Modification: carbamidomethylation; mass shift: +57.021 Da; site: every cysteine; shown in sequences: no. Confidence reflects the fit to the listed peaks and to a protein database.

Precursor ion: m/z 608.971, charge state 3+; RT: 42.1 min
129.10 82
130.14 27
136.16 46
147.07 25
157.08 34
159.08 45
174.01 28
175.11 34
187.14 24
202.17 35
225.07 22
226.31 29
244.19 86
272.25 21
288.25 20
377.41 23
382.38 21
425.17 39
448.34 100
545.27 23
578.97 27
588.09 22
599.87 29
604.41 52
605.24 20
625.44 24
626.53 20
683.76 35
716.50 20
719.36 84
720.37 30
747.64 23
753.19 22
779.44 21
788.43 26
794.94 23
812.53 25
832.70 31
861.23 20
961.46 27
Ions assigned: imm Y 136.16, y1-H2O 157.08, a2 174.01, y1 175.11, b2 202.17, y3 377.41, y4 448.34, y6 604.41, y6 isotope 605.24, y12 2+ 683.76, y7 719.36, y7 isotope 720.37, y14 2+ 812.53, y8 832.70, y9 961.46
Interpretation: NSEELYKEIDGVATTR
Chance of being right: 99%
Calculated mass: 1823.8901 Da; Bond coverage: 9 of 15; From protein: Receptor-type tyrosine-protein phosphatase delta (PTPRD, P23468); Protein's organism: Homo sapiens; Measured neutral mass: 1823.891 Da; Residues the ladder does not order: N1-S2, L5-K7, G11-V12

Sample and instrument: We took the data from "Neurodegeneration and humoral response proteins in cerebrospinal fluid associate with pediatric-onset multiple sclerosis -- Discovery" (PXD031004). Organism(s): Homo sapiens. Sample details: material: cerebrospinal fluid; time: first demyelinating attack. Cleaved with trypsin. What were the spectra measured on? Orbitrap Fusion. The fragment scans are low resolution (about ±0.5 m/z).